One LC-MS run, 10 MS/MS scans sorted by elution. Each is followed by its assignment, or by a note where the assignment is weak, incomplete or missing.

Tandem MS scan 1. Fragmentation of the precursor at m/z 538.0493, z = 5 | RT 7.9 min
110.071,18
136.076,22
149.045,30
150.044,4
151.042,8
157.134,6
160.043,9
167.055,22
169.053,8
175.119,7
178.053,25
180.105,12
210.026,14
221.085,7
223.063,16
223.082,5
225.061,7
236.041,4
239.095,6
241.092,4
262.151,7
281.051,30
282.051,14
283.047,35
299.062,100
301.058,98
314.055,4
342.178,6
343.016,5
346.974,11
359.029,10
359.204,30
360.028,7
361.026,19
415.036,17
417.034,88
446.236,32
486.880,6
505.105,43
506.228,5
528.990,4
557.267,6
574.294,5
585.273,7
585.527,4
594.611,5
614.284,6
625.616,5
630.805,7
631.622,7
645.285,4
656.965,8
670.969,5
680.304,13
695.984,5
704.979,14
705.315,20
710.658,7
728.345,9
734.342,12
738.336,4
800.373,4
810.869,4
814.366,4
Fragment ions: imm. H (110.071) | imm. Y (136.076) | y1 (175.119) | y3 2+ (180.105) | y2 (262.151) | y3-NH3 (342.178) | y3 (359.204) | y4 (446.236) | y5-NH3 (557.267) | y5 (574.294) | y6-NH3 (614.284) | y13 2+ (630.805) | b13 2+ (645.285) | b20 3+ (656.965) | b22 3+ (704.979) | b22 3+ isotope (705.315) | y23 3+ (734.342)
Leading candidate: YGQHGSGSRQSSGHGRQGSGSGQSPSR, 90%
Modifications: none
Intensity explained: 22%
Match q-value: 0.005

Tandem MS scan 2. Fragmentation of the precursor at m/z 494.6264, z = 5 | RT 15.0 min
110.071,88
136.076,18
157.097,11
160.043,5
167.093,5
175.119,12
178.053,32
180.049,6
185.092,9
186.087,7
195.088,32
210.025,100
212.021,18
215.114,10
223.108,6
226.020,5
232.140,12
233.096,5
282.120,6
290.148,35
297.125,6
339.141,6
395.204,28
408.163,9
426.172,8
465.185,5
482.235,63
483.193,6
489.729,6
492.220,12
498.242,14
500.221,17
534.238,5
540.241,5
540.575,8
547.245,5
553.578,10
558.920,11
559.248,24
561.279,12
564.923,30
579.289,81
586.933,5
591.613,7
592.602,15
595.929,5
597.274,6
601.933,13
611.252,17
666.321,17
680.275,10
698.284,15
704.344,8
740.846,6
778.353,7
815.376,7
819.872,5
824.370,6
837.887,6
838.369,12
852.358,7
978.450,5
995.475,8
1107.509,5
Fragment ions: imm. H (110.071) | imm. Y (136.076) | SP-CO internal (157.097) | a2 (167.093) | y1 (175.119) | SP internal (185.092) | GQ internal (186.087) | b2 (195.088) | y2-NH3 (215.114) | y2 (232.140) | b6-H2O 2+ (233.096) | b3 (282.120) | y5 2+ (290.148) | b7-H2O 2+ (297.125) | b4 (339.141) | y3 (395.204) | b5-H2O (408.163) | b5 (426.172) | b6-H2O (465.185) | y4 (482.235) | b6 (483.193) | b16 3+ (492.220) | b18 3+ (540.241) | b18 3+ isotope (540.575) | b19 3+ (559.248) | y5-H2O (561.279) | y5 (579.289) | b20 3+ (601.933) | b7 (611.252) | y6 (666.321) | b8-H2O (680.275) | b8 (698.284) | y15 2+ (740.846) | a10 (824.370) | y17 2+ (837.887) | b19 2+ (838.369) | b10 (852.358)
Leading candidate: HGSGSGQSPGHGQRGSGSGQSPSYGR, 99%
Modifications: none
Intensity explained: 64%
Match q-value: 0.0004

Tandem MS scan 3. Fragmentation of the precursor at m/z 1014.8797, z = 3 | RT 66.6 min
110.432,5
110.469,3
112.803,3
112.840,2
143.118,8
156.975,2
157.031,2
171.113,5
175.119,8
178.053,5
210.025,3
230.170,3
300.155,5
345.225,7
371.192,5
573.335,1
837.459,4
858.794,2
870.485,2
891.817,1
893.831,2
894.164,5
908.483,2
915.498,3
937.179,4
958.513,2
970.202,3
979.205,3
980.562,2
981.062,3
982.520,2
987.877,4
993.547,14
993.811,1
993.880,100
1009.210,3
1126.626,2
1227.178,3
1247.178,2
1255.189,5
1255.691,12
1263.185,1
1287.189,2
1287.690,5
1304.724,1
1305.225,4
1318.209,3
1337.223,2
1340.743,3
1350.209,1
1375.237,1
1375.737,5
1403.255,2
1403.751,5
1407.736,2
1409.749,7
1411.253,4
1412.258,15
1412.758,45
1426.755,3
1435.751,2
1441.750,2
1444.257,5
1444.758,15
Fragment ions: a2 (143.118) | b2 (171.113) | y1 (175.119) | b3 (300.155) | y3 (345.225) | b4 (371.192) | y5 (573.335) | y8 (908.483) | prec-CH4SO 3+ (993.547) | prec-NH3 3+ (1009.210) | y21-CH4SO 2+ (1255.189) | y21-CH4SO 2+ isotope (1255.691) | y21 2+ (1287.189) | y21 2+ isotope (1287.690)
Leading candidate: GIEAVGGK(+304.21)LSVTATRENM(+15.99)AYTVEGIR, 90%
Modifications: a TMTpro tag on K8 and oxidation on M18
Intensity explained: 21%
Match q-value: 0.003

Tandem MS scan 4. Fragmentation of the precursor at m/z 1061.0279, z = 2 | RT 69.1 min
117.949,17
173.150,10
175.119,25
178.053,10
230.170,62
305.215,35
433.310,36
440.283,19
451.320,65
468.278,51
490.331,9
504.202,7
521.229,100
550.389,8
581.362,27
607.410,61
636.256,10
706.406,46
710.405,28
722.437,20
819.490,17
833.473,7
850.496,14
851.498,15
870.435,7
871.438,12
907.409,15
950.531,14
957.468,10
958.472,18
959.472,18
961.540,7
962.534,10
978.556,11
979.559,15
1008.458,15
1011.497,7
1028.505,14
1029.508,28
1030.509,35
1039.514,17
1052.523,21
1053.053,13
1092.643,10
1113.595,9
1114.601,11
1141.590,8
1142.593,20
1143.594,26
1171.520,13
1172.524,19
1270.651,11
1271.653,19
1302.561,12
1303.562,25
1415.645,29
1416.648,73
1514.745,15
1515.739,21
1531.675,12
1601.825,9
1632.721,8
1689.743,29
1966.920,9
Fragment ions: y1 (175.119) | cleaved tag (305.215) | b2 (490.331) | y3-NH3 (504.202) | y3 (521.229) | y4 (636.256) | b4 (706.406) | b5 (819.490) | y7 (907.409) | b6 (950.531) | y8 (1008.458) | b7 (1113.595) | b7 isotope (1114.601) | y9 (1171.520) | b9 (1271.653) | y10 (1302.561) | y11 (1415.645)
Leading candidate: K(+304.21)GTDIMYTGTLDC(+57.02)WR, 95%
Modifications: a TMTpro tag on K1 and carbamidomethylation on C13
Intensity explained: 28%
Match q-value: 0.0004

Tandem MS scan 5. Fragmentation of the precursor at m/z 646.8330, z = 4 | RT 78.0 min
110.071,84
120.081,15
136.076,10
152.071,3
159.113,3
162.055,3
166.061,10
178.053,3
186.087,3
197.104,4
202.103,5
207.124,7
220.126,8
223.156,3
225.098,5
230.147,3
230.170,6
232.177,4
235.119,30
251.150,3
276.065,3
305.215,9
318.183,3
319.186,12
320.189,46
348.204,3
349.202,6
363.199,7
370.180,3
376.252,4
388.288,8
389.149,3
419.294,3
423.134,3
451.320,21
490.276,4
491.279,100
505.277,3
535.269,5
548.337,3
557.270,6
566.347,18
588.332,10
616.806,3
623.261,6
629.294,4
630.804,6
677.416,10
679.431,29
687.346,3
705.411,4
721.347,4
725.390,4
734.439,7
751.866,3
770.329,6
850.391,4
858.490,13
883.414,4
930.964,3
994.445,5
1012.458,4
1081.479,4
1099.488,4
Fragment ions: imm. H (110.071) | imm. F (120.081) | imm. Y (136.076) | PH-CO internal (207.124) | HL-CO internal (223.156) | PH internal (235.119) | HL internal (251.150) | C(+57.02)D internal (276.065) | cleaved tag (305.215) | PHL internal (348.204) | b4 2+ (363.199) | b1 (376.252) | LC(+57.02)D internal (389.149) | C(+57.02)DF internal (423.134) | y1 (451.320) | b2 (491.279) | y2-H2O (548.337) | b7 2+ (557.270) | y2 (566.347) | b3 (588.332) | PHLC(+57.02)D internal (623.261) | b8 2+ (630.804) | y3 (679.431) | b9 2+ (687.346) | b4 (725.390) | b10 2+ (751.866) | PHLC(+57.02)DF internal (770.329)
Leading candidate: (+304.21)-ADPHLC(+57.02)DFLESH(+15.99)YLDK(+304.21), 30%

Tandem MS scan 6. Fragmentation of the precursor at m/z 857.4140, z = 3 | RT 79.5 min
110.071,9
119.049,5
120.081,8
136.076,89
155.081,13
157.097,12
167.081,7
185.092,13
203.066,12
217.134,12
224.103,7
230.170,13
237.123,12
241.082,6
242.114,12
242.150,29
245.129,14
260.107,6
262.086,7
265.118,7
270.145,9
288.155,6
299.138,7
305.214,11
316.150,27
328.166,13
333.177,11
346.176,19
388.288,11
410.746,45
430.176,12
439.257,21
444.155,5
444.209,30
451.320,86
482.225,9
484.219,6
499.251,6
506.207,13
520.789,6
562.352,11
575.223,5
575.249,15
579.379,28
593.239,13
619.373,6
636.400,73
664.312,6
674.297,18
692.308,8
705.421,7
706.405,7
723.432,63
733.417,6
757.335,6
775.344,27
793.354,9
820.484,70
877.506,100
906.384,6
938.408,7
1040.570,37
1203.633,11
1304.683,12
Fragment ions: imm. F (120.081) | imm. Y (136.076) | GP internal (155.081) | PS-CO internal (157.097) | PS-H2O internal (167.081) | PS internal (185.092) | b2 (203.066) | PF-CO internal (217.134) | GPS-H2O internal (224.103) | TY-CO internal (237.123) | GPS internal (242.114) | IQ internal (242.150) | PF internal (245.129) | QM internal (260.107) | TC(+57.02) internal (262.086) | TY internal (265.118) | a3 (288.155) | cleaved tag (305.214) | b3 (316.150) | PFT-H2O internal (328.166) | PFT internal (346.176) | y5 2+ (410.746) | y6 2+ (439.257) | b4 (444.209) | y1 (451.320) | PFTC(+57.02) internal (506.207) | y7 2+ (520.789) | y2-NH3 (562.352) | b5 (575.249) | y2 (579.379) | PFTC(+57.02)S internal (593.239) | y3-NH3 (619.373) | y3 (636.400) | PFTC(+57.02)SV internal (692.308) | y4-H2O (705.421) | y4-NH3 (706.405) | y4 (723.432) | y5 (820.484) | y6 (877.506) | y7 (1040.570) | y8 (1203.633) | y9 (1304.683)
Leading candidate: SDIQMPFTC(+57.02)SVTYYGPSGQK(+304.21), 99%
Modifications: carbamidomethylation on C9 and a TMTpro tag on K20
Intensity explained: 83%
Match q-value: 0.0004

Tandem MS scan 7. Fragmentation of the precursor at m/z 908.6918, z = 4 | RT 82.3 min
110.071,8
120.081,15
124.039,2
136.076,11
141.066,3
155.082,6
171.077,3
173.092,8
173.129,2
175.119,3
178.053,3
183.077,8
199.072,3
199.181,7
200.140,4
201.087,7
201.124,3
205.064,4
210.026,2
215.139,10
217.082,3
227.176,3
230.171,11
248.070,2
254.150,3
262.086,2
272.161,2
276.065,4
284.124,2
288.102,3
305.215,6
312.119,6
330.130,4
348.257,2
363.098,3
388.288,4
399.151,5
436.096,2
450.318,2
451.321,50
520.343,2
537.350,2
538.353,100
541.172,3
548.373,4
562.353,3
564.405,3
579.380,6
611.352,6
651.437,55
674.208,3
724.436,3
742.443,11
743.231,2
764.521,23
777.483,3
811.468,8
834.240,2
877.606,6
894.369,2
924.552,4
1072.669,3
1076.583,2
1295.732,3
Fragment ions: imm. H (110.071) | imm. F (120.081) | a2 (173.092) | SL-CO internal (173.129) | b2-H2O (183.077) | ES-H2O internal (199.072) | LL-CO internal (199.181) | b2 (201.087) | SL internal (201.124) | GM(+15.99) internal (205.064) | LT internal (215.139) | ES internal (217.082) | LL internal (227.176) | SC(+57.02) internal (248.070) | GTL-H2O internal (254.150) | GM(+15.99)G internal (262.086) | GTL internal (272.161) | C(+57.02)D internal (276.065) | cleaved tag (305.215) | b3-H2O (312.119) | b3 (330.130) | SC(+57.02)D internal (363.098) | b4-H2O (399.151) | C(+57.02)DC(+57.02) internal (436.096) | y1 (451.321) | y2-H2O (520.343) | y2 (538.353) | y3 (651.437) | b6-H2O (674.208) | y4 (764.521) | b7-H2O (834.240) | y5 (877.606)
Leading candidate: EAESC(+57.02)DC(+57.02)LQGFQLTHSLGGGTGSGM(+15.99)GTLLISK(+304.21), 60%

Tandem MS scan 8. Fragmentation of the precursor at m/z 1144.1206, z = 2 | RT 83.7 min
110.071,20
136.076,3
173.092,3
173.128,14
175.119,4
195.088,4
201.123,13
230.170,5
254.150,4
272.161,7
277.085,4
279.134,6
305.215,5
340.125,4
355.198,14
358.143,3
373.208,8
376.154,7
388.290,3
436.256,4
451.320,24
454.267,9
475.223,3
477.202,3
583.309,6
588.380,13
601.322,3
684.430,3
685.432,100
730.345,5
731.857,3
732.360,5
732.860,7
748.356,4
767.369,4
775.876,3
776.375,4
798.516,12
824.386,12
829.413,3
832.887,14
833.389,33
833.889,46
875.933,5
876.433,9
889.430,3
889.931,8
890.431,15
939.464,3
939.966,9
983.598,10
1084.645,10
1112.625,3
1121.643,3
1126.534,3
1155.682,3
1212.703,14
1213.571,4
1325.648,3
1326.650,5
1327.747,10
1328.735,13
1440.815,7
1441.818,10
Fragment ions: imm. H (110.071) | AT internal (173.092) | a2 (173.128) | b2 (201.123) | b3-H2O (254.150) | b3 (272.161) | EM(+15.99) internal (277.085) | cleaved tag (305.215) | b4-H2O (355.198) | VEM(+15.99)-H2O internal (358.143) | b4 (373.208) | VEM(+15.99) internal (376.154) | y1 (451.320) | b5-H2O (454.267) | VEM(+15.99)V internal (475.223) | TVEM(+15.99) internal (477.202) | b6-H2O (583.309) | y2 (588.380) | b6 (601.322) | y3 (685.432) | b7-H2O (730.345) | b7 (748.356) | y4 (798.516) | b8-H2O (829.413) | y6 (983.598) | y7 (1084.645) | y8 (1155.682) | y9 (1212.703) | y11 (1440.815) | y11 isotope (1441.818)
Leading candidate: SIATVEM(+15.99)VIDGATGQLPHK(+304.21), 99%
Modifications: oxidation on M7 and a TMTpro tag on K19
Intensity explained: 56%
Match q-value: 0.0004

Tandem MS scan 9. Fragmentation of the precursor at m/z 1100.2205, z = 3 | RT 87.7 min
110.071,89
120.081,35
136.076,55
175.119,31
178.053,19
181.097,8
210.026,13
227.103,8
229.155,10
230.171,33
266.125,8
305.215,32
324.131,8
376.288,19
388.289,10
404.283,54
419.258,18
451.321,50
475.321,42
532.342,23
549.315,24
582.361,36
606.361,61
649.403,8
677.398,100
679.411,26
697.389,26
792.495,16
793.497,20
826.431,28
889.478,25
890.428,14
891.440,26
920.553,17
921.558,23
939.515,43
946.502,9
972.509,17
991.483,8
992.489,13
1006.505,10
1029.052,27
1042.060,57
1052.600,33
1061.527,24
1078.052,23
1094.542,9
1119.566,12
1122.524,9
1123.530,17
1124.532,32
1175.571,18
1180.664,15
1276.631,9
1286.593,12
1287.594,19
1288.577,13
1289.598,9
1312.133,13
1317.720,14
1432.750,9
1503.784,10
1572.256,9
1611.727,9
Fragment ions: imm. H (110.071) | imm. Y (136.076) | HQ internal (266.125) | cleaved tag (305.215) | ADH internal (324.131) | a1 (376.288) | b1 (404.283) | y1 (451.321) | b2 (475.321) | y2 (582.361) | b3 (606.361) | a4 (649.403) | b4 (677.398) | y3 (697.389) | y4 (826.431) | b6 (889.478) | y5 (939.515) | b7 (946.502) | y6 (1052.600) | b8 (1061.527) | prec-NH3 3+ (1094.542) | y17 2+ (1119.566) | b10 (1175.571) | y7 (1180.664) | y8 (1317.720) | y9 (1432.750) | y10 (1503.784)
Leading candidate: (+304.21)-VAMAPDGN(+0.98)GGLYC(+57.02)ALADHQILEDMK(+304.21), 99%
Modifications: a TMTpro tag on the N-terminus, deamidation on N8, carbamidomethylation on C13 and a TMTpro tag on K25
Intensity explained: 55%
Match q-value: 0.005

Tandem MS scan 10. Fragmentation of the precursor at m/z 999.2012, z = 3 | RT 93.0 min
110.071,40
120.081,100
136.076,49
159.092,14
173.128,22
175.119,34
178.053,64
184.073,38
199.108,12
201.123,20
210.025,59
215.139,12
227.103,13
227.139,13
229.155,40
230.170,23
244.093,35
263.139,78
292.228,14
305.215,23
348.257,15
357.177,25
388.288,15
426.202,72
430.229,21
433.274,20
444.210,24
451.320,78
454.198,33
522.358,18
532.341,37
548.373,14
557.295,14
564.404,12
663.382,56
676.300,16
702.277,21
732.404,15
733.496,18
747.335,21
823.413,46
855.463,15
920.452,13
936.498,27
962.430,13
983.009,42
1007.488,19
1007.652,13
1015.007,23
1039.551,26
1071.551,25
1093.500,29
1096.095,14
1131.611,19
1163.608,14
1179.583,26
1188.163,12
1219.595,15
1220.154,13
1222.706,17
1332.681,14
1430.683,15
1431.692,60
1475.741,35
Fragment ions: a2 (173.128) | y1 (175.119) | b2 (201.123) | cleaved tag (305.215) | b4-H2O (426.202) | b4 (444.210) | b5 (557.295) | y12 2+ (855.463) | y15-CH4SO 2+ (983.009) | y6 (1007.652) | y15 2+ (1015.007) | y16-CH4SO 2+ (1039.551) | y16 2+ (1071.551) | y18-CH4SO 2+ (1131.611) | y18 2+ (1163.608) | y19 2+ (1220.154)
Leading candidate: SLQDIIAILGM(+15.99)DELSEEDK(+304.21)LTVSR, 90%
Modifications: oxidation on M11 and a TMTpro tag on K19
Intensity explained: 22%
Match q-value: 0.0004

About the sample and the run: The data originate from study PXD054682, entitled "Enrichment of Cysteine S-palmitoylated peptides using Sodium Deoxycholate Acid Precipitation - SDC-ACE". The study covers Acyrthosiphon pisum and Mus musculus. Cleavage enzyme: trypsin. Fragmentation = HCD.